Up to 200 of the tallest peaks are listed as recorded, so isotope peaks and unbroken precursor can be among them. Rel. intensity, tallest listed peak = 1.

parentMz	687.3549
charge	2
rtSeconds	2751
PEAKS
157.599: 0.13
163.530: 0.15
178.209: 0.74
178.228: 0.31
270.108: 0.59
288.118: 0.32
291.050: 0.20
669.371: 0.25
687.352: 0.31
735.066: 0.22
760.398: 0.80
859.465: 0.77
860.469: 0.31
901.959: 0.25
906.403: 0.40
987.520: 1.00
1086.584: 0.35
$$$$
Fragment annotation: 987.520 is y(7), 760.398 is y(5), 859.465 is y(6), 270.108 is b(3)-H2O, 1086.584 is y(8), 288.118 is b(3), 687.352 is p²⁺, 860.469 is y(6)+i
Peptide call: GTEVQVDDIK(gg)R
Posterior probability: 90%
Not ruled out: n/a
Modified residues: a diglycine remnant of ubiquitin on K10 | Elemental formula: C56H96N18O22 | Calculated mass: 1372.6947 Da | Precursor error: +0.4 ppm | Intensity explained: 63% | Bonds covered: 4 of 10 | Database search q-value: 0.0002 | From protein: RuvB-like 2 (RUVBL2, Q9Y230) | Location: 418-428 | Species: Homo sapiens | Measured neutral mass: 1372.695 Da | Order not shown by the fragments: G1-E3, D7-R11

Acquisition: Sample species: Homo sapiens. Experimental condition: strain: HEK293T; material: cells; extract: K-ε-GG ubiquitin remnant peptide enrichment. Cleavage enzyme: trypsin. Spectra were acquired by HCD fragmentation; the instrument was Orbitrap Fusion Lumos.